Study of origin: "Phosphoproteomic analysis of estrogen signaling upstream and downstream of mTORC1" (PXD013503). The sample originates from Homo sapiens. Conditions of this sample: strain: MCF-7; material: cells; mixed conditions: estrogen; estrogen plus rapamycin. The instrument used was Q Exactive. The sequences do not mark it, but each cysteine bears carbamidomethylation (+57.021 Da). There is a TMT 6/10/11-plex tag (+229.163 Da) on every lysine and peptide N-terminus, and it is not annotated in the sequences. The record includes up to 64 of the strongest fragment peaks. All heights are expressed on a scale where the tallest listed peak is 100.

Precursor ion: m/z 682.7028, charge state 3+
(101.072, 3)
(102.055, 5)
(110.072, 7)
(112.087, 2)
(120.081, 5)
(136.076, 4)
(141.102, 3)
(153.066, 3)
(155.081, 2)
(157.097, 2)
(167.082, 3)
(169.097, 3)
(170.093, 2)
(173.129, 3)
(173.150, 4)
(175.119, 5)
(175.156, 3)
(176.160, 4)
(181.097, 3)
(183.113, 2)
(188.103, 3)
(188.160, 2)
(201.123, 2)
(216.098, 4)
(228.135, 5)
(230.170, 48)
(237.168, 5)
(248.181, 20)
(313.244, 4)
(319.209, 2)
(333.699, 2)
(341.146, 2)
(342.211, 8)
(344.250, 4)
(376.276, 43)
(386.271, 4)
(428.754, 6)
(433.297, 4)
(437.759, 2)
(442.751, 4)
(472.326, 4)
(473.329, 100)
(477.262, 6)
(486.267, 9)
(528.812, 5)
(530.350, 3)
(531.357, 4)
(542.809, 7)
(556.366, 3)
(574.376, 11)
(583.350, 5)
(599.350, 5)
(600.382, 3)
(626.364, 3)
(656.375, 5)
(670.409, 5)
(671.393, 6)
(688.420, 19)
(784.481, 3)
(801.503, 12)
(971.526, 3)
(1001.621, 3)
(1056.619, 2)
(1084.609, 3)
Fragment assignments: -
Hits: no peptide assigned
Precursor neutral mass: 2045.087 Da